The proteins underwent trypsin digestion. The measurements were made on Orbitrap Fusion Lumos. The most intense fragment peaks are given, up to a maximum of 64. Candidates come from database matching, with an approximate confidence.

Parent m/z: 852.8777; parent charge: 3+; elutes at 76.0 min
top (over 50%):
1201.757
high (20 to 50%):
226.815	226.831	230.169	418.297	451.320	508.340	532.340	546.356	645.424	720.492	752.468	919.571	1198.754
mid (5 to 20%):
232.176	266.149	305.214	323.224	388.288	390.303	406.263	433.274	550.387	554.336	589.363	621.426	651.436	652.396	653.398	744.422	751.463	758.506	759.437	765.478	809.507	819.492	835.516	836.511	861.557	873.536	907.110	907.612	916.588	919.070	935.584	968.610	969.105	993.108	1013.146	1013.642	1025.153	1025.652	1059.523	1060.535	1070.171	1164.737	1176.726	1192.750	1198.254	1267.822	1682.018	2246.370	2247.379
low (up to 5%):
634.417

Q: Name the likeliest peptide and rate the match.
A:
1) (+304.21)-INPDK(+304.21)IK(+304.21)DVIGK(+304.21), 99%

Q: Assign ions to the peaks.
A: {"451.320": "y1", "532.340": "b2", "508.340": "y2", "418.297": "b1", "720.492": "y4", "919.571": "b8 2+ iso1", "305.214": "tag ion", "744.422": "b4", "919.070": "b8 2+", "1013.642": "y10 2+ iso1", "907.612": "y8 2+ iso1", "1025.652": "b10 2+ iso1", "621.426": "y3", "835.516": "y5", "969.105": "b9 2+ iso1", "1070.171": "y11 2+", "1013.146": "y10 2+", "907.110": "y8 2+", "390.303": "a1", "968.610": "b9 2+", "1267.822": "y6", "861.557": "b7 2+", "1176.726": "b5", "1025.153": "b10 2+", "759.437": "int. NPDK(+304.21)", "634.417": "y6 2+"}

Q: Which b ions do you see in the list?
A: b1, b2, b4, b5, b7, b8, b9 and b10.

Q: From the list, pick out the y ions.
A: y1, y2, y3, y4, y5, y6, y8, y10 and y11.